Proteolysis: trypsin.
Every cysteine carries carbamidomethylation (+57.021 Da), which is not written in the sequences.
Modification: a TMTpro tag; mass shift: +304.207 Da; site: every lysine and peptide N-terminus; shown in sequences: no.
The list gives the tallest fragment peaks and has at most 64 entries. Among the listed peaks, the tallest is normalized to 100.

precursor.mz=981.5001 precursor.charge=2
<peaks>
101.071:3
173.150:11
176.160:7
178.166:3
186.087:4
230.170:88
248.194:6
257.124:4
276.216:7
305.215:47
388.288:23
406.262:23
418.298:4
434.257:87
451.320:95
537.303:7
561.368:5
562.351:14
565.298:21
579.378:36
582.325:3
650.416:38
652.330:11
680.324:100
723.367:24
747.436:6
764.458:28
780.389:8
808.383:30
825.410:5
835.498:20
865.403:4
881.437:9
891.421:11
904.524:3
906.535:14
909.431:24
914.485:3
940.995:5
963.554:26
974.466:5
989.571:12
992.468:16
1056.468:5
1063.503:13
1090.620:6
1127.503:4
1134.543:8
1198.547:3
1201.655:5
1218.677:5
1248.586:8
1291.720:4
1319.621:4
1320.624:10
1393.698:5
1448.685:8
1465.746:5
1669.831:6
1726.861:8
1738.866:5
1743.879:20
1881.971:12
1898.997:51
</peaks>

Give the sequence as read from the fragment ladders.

With m/z 981.5001 and charge 2+, the precursor has a neutral mass of 1960.986 Da.

y ladder (C-terminus first), start = water + proton (19.018):
y1 451.320: +432.302 = K(+304.21)
y2 579.378: +128.058 = Q
y3 650.416: +71.038 = A
y4 764.458: +114.042 = N
y5 835.498: +71.040 = A
y6 906.535: +71.037 = A
Gap from the last y ion to MH+: 1055.46 = a stretch that the mass alone does not identify

b ladder, starting at 1.007 for a proton, read from the N-terminus:
b1 434.257: +433.250 = E with the terminal +304.21
b2 565.298: +131.041 = M
b3 680.324: +115.026 = D
b4 808.383: +128.059 = Q
b5 909.431: +101.048 = T
b6 1056.468: +147.037 = M(+15.99)
b7 1127.503: +71.035 = A
b8 1198.547: +71.044 = A

The peptide comes out as EMDQTM[+15.9949]AANAQK, calculated mass 1960.984 Da.

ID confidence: firm
Ion assignments: 680.32 = b3, 451.32 = y1, 434.26 = b1, 305.22 = intact tag, 650.42 = y3, 579.38 = y2, 808.38 = b4, 764.46 = y4, 909.43 = b5, 406.26 = a1, 565.30 = b2, 835.50 = y5, 992.47 = b6-64, 906.54 = y6, 562.35 = y2-17, 1063.50 = b7-64, 989.57 = y7-64, 891.42 = b5-18, 652.33 = a3, 881.44 = a5, 1134.54 = b8-64, 780.39 = a4, 1248.59 = b9-64, 537.30 = a2, 1090.62 = y8-64, 747.44 = y4-17, 561.37 = y2-18, 1218.68 = y9-64, 1056.47 = b6, 1319.62 = b10-64, 257.12 = int AAN, 186.09 = int AN, 1127.50 = b7, 101.07 = immonium Q, 1198.55 = b8